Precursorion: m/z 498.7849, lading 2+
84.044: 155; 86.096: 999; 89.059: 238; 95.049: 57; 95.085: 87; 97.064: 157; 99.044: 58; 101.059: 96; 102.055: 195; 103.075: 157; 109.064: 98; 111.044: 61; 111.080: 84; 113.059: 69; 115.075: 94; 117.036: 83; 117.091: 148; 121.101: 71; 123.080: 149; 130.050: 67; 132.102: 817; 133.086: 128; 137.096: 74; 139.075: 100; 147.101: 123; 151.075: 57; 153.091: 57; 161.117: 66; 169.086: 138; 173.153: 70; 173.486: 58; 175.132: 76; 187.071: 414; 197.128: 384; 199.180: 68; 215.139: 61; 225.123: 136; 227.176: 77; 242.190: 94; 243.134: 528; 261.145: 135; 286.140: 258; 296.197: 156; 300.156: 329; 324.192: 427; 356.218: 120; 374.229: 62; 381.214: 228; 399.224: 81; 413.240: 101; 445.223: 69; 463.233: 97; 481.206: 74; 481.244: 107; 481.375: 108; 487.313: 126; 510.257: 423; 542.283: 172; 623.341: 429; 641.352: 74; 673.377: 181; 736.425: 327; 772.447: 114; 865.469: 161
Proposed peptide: [-17.0265]-QLVGELLEL
Confidence: confident, 99%
Modifications: cyclisation to pyroglutamate on the N-terminus | Formula: C46H77N9O15 | Calculated mass: 995.5539 Da | Error: +1.3 ppm | Share of listed intensity explained: 67% | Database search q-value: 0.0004 | Source protein: Protein NYNRIN (NYNRIN, Q9P2P1) | Location: 1792-1800 | Taxon: Homo sapiens | Order not shown by the fragments: Q1-L2
What each peak is: imm. L/I = 86.10; y(1) = 132.10; y(2)-H2O = 243.13; b(6) = 623.34; b(3) = 324.19; b(5) = 510.26; int GE = 187.07; a(2) = 197.13; int GEL = 300.16; b(7) = 736.43; int VGE = 286.14; b(4) = 381.21; imm. E = 102.06; y(6) = 673.38; b(8) = 865.47; a(3) = 296.20; a(1) = 84.04; b(2) = 225.12; y(2) = 261.15; y(4) = 487.31; y(3)-H2O = 356.22; y(7) = 772.45; int GELL = 413.24; int LVGE = 399.22; int LL = 227.18; int LL-CO = 199.18; y(3) = 374.23

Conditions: The sample originates from Homo sapiens. Recorded for this sample: run type: fraction series; strain: SK-N-MC expressing HLA-A*02:01; material: cells; health: Ewing sarcoma; treatment: interferon gamma; dose: 100 IU/mL; time: 24 h; extract: HLA class I peptides (bb7.2 immunoprecipitation); fraction: 8. No protease step here; the peptides were measured undigested. Instrument used: Orbitrap Fusion. Fragmentation used: HCD.